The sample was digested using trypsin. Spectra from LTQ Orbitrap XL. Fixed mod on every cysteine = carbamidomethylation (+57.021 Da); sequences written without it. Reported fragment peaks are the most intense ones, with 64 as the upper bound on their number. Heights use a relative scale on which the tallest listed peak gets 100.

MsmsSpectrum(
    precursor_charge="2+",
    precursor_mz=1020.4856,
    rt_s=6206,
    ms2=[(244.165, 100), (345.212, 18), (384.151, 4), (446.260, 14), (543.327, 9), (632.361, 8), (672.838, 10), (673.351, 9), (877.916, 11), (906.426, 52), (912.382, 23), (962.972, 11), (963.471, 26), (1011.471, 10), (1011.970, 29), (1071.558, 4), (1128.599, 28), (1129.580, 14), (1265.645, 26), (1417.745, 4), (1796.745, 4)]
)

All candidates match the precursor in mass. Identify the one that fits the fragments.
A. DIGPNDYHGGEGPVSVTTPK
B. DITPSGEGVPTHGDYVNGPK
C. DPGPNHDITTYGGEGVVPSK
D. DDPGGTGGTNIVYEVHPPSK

Answer: A
Series b and y, matched ions: 11 for A, 3 for B, 1 for C and 1 for D.

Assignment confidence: firm, 99%
Ions assigned:
m/z 244.165: y2
m/z 345.212: y3
m/z 384.151: int GPND
m/z 446.260: y4
m/z 632.361: y6
m/z 877.916: y17^2+
m/z 906.426: y18^2+
m/z 912.382: b8
m/z 962.972: y19^2+
m/z 963.471: y19^2+ M+1
m/z 1011.471: prec-18^2+
m/z 1011.970: prec-17^2+
m/z 1071.558: y11
m/z 1128.599: y12
m/z 1265.645: y13